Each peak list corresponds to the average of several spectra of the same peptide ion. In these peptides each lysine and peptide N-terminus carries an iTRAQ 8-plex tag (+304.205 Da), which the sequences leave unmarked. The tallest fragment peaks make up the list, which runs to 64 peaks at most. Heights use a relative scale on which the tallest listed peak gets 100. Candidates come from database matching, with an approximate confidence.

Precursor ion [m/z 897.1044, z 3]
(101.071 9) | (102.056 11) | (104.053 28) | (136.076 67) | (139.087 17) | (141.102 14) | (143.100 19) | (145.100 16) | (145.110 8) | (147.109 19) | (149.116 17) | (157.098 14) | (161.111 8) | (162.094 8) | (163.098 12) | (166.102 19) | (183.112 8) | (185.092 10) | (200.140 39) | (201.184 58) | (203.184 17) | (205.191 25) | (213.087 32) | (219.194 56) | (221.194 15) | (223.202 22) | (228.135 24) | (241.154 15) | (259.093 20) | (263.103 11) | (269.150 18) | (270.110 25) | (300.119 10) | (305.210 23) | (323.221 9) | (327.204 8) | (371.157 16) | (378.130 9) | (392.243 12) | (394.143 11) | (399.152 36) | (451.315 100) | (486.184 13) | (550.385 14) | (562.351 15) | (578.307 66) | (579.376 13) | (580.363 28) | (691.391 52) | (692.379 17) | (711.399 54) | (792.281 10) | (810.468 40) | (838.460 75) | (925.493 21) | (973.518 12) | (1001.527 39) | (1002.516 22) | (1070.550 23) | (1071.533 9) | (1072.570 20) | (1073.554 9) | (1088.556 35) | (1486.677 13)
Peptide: SADLFYSPDGEMFDVMEK
Certainty: 99%
Matched intensity: 59%
Backbone bonds with an ion: 12 of 17
Protein's organism: Escherichia coli
Peak identities: 451.315 y1 +K, 580.363 y2 +E, 711.399 y3 +M, 810.468 y4 +V, 925.493 y5 +D, 1072.570 y6 +F, 392.243 b1 +S, 578.307 b3 +AD, 691.391 b4 +L, 838.460 b5 +F, 1001.527 b6 +Y, 1088.556 b7 +S, 562.351 y2-18, 1070.550 b7-18, 973.518 a6, 157.098 internal SP-28, 185.092 internal SP, 213.087 internal PD, 263.103 internal FD, 270.110 internal PDG, 300.119 internal SPD, 394.143 internal MFD, 399.152 internal PDGE, 102.056 imm(E), 104.053 imm(M), 136.076 imm(Y), 305.210 intact tag, 1002.516 b6 isotope

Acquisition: The material is from Escherichia coli. Fragmentation by HCD.